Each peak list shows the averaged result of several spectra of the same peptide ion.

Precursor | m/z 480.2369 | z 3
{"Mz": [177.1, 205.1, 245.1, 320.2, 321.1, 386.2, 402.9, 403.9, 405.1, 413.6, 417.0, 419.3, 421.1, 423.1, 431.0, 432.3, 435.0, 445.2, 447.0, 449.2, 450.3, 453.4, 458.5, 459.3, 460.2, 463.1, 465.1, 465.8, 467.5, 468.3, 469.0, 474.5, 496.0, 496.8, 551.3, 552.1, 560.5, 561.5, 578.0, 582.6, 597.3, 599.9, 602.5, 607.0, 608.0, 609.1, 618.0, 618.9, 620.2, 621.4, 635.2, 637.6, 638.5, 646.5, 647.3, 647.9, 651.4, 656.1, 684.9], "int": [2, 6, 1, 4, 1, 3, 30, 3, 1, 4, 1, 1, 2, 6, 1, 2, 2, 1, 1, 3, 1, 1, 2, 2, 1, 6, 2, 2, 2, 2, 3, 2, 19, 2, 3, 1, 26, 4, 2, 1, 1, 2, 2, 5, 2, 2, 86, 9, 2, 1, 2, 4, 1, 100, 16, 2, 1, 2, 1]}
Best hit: FGDEGEYRVPAAK
Certainty: 0.99
PTMs: none; Chemical formula: C64H95N17O21; Share of listed intensity explained: 71%; Organism: Escherichia coli; Residues whose order the peaks leave open: G5-E6, Y7-V9, P10-K13
Marked peaks: 177.1 [a(2)]; 205.1 [b(2)]; 320.2 [b(3)]; 386.2 [y(4)]; 402.9 [y(7)++]; 449.2 [b(4)]; 450.3 [b(4) M+1]; 468.3 [y(5)-NH3]; 496.0 [y(9)++]; 560.5 [y(10)++]; 618.0 [y(11)++]; 635.2 [b(6)]; 646.5 [y(12)++]

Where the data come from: The origin of the sample is Escherichia coli. The fragments were produced by CID. Fragment tolerance: 0.5 m/z.